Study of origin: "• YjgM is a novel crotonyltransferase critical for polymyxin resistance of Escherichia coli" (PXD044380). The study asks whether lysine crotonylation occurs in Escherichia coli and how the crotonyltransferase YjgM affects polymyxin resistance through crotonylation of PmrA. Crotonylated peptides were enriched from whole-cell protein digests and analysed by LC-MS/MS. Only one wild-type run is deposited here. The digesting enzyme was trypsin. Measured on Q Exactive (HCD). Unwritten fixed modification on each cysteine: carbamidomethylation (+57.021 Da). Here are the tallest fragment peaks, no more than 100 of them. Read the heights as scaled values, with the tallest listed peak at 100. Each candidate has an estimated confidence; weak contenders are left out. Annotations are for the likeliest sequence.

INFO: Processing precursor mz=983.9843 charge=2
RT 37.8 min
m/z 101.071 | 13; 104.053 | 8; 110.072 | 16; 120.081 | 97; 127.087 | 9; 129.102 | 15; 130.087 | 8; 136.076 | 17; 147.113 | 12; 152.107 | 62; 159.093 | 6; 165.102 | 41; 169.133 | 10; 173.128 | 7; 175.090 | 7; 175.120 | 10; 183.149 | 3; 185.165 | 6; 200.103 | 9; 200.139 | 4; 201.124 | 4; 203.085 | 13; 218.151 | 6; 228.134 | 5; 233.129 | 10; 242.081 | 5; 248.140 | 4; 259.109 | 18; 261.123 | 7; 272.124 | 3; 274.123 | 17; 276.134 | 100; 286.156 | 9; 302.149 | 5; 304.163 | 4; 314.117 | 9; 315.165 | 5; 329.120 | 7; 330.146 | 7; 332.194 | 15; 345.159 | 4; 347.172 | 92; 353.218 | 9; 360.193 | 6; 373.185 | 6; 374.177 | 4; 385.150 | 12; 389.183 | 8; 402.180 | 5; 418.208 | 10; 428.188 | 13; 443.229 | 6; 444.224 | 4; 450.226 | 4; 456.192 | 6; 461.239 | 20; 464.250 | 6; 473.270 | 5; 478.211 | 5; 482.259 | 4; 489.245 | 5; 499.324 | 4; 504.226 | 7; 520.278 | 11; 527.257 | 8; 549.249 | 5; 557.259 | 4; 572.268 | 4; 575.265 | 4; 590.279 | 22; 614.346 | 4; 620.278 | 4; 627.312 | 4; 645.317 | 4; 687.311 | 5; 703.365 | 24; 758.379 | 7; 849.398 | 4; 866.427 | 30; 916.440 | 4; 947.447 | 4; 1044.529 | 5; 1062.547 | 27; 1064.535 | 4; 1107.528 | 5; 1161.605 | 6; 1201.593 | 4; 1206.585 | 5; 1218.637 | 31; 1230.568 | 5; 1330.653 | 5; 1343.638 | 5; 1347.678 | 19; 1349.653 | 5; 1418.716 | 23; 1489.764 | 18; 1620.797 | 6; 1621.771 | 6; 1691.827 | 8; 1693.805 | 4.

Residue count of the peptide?
Residue count: 17.

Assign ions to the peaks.
| m/z | ion |
|---|---|
| 147.113 | y(1) +K |
| 218.151 | y(2) +A |
| 332.194 | y(3) +N |
| 461.239 | y(4) +E |
| 590.279 | y(5) +E |
| 703.365 | y(6) +L |
| 866.427 | y(7) +Y |
| 1062.547 | y(8) +K(+68.03) |
| 1161.605 | y(9) +V |
| 1218.637 | y(10) +G |
| 1347.678 | y(11) +E |
| 1418.716 | y(12) +A |
| 1489.764 | y(13) +A |
| 1620.797 | y(14) +M |
| 1691.827 | y(15) +A |
| 276.134 | b(2) +FQ |
| 347.172 | b(3) +A |
| 478.211 | b(4) +M |
| 549.249 | b(5) +A |
| 129.102 | y(1)-H2O |
| 130.087 | y(1)-NH3 |
| 200.139 | y(2)-H2O |
| 201.124 | y(2)-NH3 |
| 315.165 | y(3)-NH3 |
| 443.229 | y(4)-H2O |
| 572.268 | y(5)-H2O |
| 849.398 | y(7)-NH3 |
| 1044.529 | y(8)-H2O |
| 1330.653 | y(11)-NH3 |
| 259.109 | b(2)-NH3 |
| 330.146 | b(3)-NH3 |
| 248.140 | a(2) |
| 175.090 | int(AM-CO) |
| 200.103 | int(QA) |
| 203.085 | int(AM) |
| 272.124 | int(AAE) |
| 274.123 | int(AMA) |
| 345.159 | int(AMAA) |
| 353.218 | int(GVK(+68.03)) |
| 360.193 | int(K(+68.03)Y) |
| 402.180 | int(QAMA) |
| 482.259 | int(EGVK(+68.03)) |
| 101.071 | immonium Q |
| 104.053 | immonium M |
| 120.081 | immonium F |
| 136.076 | immonium Y |

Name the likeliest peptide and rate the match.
{"FQAMAAEGVK(+68.03)YLEENAK": "99%"}

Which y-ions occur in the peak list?
y1, y2, y3, y4, y5, y6, y7, y8, y9, y10, y11, y12, y13, y14 and y15.

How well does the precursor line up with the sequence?
The expected m/z is 983.9826, making the error +1.7 ppm.